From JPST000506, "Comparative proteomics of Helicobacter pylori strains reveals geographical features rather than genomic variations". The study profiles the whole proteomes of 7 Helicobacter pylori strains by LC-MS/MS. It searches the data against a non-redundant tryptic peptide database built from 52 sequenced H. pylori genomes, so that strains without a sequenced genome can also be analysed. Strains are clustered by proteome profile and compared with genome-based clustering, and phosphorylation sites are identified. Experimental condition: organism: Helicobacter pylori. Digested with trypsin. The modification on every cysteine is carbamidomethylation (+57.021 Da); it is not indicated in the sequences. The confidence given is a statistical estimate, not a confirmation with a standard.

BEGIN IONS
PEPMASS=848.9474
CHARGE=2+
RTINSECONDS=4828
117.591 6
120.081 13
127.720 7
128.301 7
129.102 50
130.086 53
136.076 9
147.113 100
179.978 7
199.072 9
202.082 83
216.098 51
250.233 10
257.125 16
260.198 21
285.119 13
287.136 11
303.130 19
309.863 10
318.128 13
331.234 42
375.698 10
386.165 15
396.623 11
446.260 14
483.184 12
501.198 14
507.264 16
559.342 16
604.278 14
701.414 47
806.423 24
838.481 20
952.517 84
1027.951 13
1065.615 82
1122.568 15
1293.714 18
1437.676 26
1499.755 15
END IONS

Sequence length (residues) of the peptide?
16 amino acid residues.

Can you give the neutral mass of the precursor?
A neutral mass of 1695.880 Da follows from (m/z − 1.00728) × 2.

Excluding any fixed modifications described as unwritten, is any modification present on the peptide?
No, there is none to report.

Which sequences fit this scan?
SNTTDILNHAALDAIK [secure]

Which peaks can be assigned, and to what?
y_1-H2O (129.102) | y_1-NH3 (130.086) | y_1 (147.113) | b_2 (202.082) | int NT (216.098) | y_2 (260.198) | b_3-H2O (285.119) | b_3 (303.130) | int TTD (318.128) | y_3 (331.234) | b_4-H2O (386.165) | y_4 (446.260) | b_5-H2O (501.198) | y_5 (559.342) | y_7 (701.414) | y_8 (838.481) | y_9 (952.517) | y_10 (1065.615) | y_12 (1293.714) | b_14 (1437.676)

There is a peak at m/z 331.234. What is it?
Identity of m/z 331.234: y_3 - the last 3 residues (AIK), charge 1+.

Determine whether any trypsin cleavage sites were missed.
No site was missed.

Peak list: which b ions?
b2, b3 and b14.